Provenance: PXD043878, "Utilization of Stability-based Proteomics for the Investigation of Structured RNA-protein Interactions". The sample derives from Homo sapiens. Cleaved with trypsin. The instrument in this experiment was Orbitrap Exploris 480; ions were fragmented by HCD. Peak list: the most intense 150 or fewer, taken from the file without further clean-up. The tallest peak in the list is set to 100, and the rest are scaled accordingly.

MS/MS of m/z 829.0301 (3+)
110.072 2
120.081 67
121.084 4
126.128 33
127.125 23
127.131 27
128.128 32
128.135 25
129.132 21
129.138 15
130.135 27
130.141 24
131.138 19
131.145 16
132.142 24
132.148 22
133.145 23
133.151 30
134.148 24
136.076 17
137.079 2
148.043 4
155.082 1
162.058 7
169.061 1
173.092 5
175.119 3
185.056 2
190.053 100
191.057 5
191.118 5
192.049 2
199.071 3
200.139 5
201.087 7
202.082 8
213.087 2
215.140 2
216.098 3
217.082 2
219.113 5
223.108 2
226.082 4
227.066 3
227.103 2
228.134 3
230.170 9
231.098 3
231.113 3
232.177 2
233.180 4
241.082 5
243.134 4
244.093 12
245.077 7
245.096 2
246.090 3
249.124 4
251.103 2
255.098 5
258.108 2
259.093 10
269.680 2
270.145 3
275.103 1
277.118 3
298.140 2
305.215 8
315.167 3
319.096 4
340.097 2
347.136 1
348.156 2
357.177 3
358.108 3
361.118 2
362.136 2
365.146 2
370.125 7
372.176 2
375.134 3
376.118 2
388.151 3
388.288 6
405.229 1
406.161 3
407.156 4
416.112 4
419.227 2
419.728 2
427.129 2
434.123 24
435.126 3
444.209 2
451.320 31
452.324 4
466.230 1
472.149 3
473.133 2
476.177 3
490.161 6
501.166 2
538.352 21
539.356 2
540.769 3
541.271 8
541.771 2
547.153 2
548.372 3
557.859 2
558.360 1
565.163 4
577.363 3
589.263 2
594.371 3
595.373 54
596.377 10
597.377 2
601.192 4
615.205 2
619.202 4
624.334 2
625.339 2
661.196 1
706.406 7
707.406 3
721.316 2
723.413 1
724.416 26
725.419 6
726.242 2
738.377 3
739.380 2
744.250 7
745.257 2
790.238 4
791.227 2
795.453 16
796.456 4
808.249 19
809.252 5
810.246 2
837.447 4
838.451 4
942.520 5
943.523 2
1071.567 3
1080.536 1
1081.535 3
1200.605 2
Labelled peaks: 190.05 b1, 120.08 imm F, 595.37 y3, 126.13 tag reporter, 128.13 tag reporter, 451.32 y1, 133.15 tag reporter, 130.14 tag reporter, 127.13 tag reporter, 724.42 y4, 128.14 tag reporter, 434.12 b3, 130.14 tag reporter, 134.15 tag reporter, 132.14 tag reporter, 133.15 tag reporter, 127.13 tag reporter, 132.15 tag reporter, 538.35 y2, 129.13 tag reporter, 131.14 tag reporter, 808.25 b6, 136.08 imm Y, 795.45 y5, 131.15 tag reporter, 129.14 tag reporter, 244.09 int. NE, 596.38 y3 M+1, 259.09 int. EE, 202.08 int. SN, 305.22 whole tag, 162.06 a1, 744.25 b6-CH4SO, 370.13 b3-CH4SO, 245.08 int. ED, 201.09 int. AE, 706.41 y4-H2O, 490.16 int. EDMN, 725.42 y4 M+1, 809.25 b6 M+1, 191.06 b1 M+1, 255.10 b2-CH4SO, 173.09 int. AE-CO, 219.11 int. FA, 241.08 int. EE-H2O, 942.52 y6, 200.14 int. NI-CO, 191.12 int. FA-CO, 121.08 imm F M+1, 416.11 b3-H2O, 407.16 int. NEY, 565.16 b4, 319.10 b2, 796.46 y5 M+1, 243.13 int. IE, 452.32 y1 M+1, 790.24 b6-H2O, 249.12 int. EF-CO, 226.08 int. NE-H2O, 246.09 int. MN, 375.13 int. MNE, 435.13 b3 M+1, 228.13 int. NI, 577.36 y3-H2O, 357.18 int. NIE, 277.12 int. EF, 388.15 int. EEF-H2O, 315.17 int. SNI, 358.11 int. EDM-H2O, 231.10 int. EE-CO, 406.16 int. EEF, 227.07 int. ED-H2O, 707.41 y4-H2O M+1, 216.10 int. NE-CO, 1071.57 y7, 376.12 int. EDM, 943.52 y6 M+1, 372.18 int. IEE, 745.26 b6-CH4SO M+1, 539.36 y2 M+1, 365.15 int. YSN, 269.68 y2^2, 1200.61 y8, 444.21 int. SNIE, 137.08 imm Y M+1, 597.38 y3 M+2, 258.11 int. AEG, 791.23 b6-NH3, 223.11 int. YS-CO, 217.08 int. ED-CO, 501.17 b4-CH4SO, 615.21 b5-CH4SO, 361.12 int. DMN, 251.10 int. YS, 245.10 int. NE M+1, 215.14 int. IE-CO, 348.16 int. EFA, 547.15 b4-H2O, 661.20 b5-H2O, 347.14 int. YSN-H2O
Top hit: [Acetyl]-M[Oxidation]EDMNEYSNIEEFAEGSK[TMTpro]
Confidence: near certain, 99%
Theoretical neutral mass: 2484.0633 Da | Explained intensity: 89% | Protein: Heterogeneous nuclear ribonucleoprotein D-like (HNRNPDL, O14979) | Residues: 120-137 | Neutral mass: 2484.068 Da | Order not fixed by the main ion series: N5-E6, Y7-I10